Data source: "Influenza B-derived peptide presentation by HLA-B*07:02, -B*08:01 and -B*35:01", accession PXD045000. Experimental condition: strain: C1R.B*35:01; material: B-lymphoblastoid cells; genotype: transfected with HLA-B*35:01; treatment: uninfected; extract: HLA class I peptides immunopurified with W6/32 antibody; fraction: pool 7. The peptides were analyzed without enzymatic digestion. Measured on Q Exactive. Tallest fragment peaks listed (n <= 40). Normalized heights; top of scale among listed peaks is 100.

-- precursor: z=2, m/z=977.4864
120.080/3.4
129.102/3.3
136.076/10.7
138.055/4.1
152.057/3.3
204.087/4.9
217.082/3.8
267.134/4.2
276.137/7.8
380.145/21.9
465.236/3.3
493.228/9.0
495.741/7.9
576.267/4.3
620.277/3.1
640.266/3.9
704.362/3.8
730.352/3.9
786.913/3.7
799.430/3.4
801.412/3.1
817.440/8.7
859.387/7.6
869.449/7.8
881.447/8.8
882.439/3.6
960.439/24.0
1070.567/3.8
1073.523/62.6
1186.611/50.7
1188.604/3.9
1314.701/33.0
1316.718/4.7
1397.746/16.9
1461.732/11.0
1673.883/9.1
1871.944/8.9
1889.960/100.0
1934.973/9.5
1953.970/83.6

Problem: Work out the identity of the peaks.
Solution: {"y2": 267.134, "y6": 730.352, "y7": 859.387, "y8": 960.439, "y9": 1073.523, "y10": 1186.611, "y11": 1314.701, "y12": 1461.732, "y14 2+": 869.449, "b2": 217.082, "b3": 380.145, "b4": 493.228, "b5": 640.266, "b7": 881.447, "y12-CH4SO": 1397.746, "y14-CH4SO": 1673.883, "b5-CH4SO": 576.267, "b6-CH4SO": 704.362, "b7-CH4SO": 817.440, "b11-CH4SO": 1316.718, "a4": 465.236, "precursor": 1953.970, "int. M[+15.9949]K": 276.137, "Imm-F": 120.080, "Imm-Y": 136.076}

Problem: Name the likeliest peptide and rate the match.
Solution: TDYLM[+15.9949]KILTERGYSFT 99%

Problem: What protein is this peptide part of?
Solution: Actin, cytoplasmic 2 (ACTG1, P63261), residues 186 to 201 (not unique: other genes encoding it, 1).

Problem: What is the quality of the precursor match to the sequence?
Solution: The calculated value is m/z 977.4850, and the resulting error is +1.5 ppm.

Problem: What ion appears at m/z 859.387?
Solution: m/z 859.387 is labelled y7, which refers to the last 7 residues (ERGYSFT), charge 1+.

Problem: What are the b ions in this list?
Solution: b2, b3, b4, b5 and b7.